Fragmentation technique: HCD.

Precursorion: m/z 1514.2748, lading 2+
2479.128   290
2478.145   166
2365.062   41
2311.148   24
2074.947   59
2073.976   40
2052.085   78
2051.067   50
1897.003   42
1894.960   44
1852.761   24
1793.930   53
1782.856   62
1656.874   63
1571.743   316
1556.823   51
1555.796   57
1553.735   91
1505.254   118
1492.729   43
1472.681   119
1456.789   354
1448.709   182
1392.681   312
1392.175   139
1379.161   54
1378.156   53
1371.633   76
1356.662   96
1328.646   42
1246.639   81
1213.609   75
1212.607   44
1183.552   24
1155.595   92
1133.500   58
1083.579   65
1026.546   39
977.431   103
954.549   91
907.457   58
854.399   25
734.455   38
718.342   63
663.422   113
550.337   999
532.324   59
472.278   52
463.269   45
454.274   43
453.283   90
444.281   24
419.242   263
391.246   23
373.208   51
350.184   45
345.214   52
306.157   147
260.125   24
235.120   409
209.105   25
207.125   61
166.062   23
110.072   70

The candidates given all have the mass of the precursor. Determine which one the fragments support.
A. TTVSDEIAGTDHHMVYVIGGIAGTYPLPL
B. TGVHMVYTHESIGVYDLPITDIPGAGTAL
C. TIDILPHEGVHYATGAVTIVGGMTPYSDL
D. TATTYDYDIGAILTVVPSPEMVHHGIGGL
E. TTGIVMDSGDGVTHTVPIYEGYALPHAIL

E.

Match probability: 0.99
Annotated peaks:
- y(5), 550.337
- PH internal, 235.120
- y(13), 1456.789
- b(16), 1571.743
- b(27)(2+) isotope, 1392.681
- b(24) isotope, 2479.128
- ALPH internal, 419.242
- b(28)(2+), 1448.709
- b(24), 2478.145
- PHA internal, 306.157
- b(27)(2+), 1392.175
- b(15), 1472.681
- precursor-H2O(2+), 1505.254
- y(6), 663.422
- b(10), 977.431
- b(26)(2+), 1356.662
- y(22)(2+), 1155.595
- b(16)-H2O, 1553.735
- y(9), 954.549
- y(4), 453.283
- y(11), 1246.639
- y(19) isotope, 2052.085
- b(14), 1371.633
- immonium H, 110.072
- y(10), 1083.579
- y(15), 1656.874
- b(7), 718.342
- PH-CO internal, 207.125
- b(12), 1133.500
- y(16), 1793.930
- b(5), 472.278
- a(4), 345.214
- b(4), 373.208
- y(19), 2051.067
- b(5)-H2O, 454.274
- b(23), 2365.062
- b(20), 2073.976
- y(7), 734.455
- HA internal, 209.105
- a(5), 444.281
- b(3), 260.125